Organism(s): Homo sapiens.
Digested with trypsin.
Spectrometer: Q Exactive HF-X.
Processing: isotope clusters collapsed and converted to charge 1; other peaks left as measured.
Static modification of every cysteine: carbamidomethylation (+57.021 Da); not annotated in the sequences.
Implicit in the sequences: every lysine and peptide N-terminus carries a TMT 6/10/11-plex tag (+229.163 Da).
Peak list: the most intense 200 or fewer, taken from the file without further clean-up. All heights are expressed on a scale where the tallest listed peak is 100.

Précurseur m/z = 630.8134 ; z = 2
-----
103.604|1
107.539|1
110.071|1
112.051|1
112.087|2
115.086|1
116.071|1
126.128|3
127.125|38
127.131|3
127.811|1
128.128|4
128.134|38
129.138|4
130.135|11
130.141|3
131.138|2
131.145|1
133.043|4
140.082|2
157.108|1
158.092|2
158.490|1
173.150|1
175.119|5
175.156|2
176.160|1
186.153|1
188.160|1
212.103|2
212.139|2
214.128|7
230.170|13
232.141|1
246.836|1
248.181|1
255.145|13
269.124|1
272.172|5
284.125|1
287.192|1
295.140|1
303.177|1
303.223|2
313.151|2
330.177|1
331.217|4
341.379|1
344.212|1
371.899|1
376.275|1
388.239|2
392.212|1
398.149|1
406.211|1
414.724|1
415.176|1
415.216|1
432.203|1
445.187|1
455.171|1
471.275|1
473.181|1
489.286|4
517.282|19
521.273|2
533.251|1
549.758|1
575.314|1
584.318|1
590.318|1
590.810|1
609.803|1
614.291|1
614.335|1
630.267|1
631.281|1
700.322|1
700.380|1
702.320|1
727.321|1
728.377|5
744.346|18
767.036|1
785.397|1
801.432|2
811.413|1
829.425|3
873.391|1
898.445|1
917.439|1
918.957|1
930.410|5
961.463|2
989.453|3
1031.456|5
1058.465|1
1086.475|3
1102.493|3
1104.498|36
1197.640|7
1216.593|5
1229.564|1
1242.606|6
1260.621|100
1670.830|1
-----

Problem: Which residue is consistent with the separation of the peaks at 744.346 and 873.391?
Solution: They sit 129.045 apart, and that matches glutamate (E) (residue mass 129.043).

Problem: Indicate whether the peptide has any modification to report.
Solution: No, nothing to report.

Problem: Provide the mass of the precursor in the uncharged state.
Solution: Subtract 1.00728 from the m/z and multiply the result by 2: 1259.612 Da.

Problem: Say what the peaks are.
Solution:
ion	m/z
y(1)+	175.119
y(2)+	272.172
y(3)+	432.203
y(4)+	533.251
y(6)+	744.346
y(7)+	873.391
y(8)+	930.410
b(1)+	331.217
b(2)+	388.239
b(3)+	517.282
b(4)+	614.335
b(5)+	728.377
b(6)+	829.425
b(7)+	989.453
y(1)-H2O+	157.108
y(1)-NH3+	158.092
y(2)-NH3+	255.145
y(3)-NH3+	415.176
y(6)-NH3+	727.321
b(6)-H2O+	811.413
a(1)+	303.223
a(3)+	489.286
a(5)+	700.380
a(6)+	801.432
a(7)+	961.463
precursor+	1260.621
GEP internal	284.125
PNT-H2O internal	295.140
PNT internal	313.151
PNTC internal	473.181
immonium R-NH3	112.087
immonium C(cam)	133.043
tag ion	230.170
tag reporter	126.128
tag reporter	127.125
tag reporter	127.131
tag reporter	128.128
tag reporter	128.134
tag reporter	129.138
tag reporter	130.135
tag reporter	130.141
tag reporter	131.138
tag reporter	131.145

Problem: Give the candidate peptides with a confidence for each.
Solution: {"TGEPNTCPR": "very high, 99%"}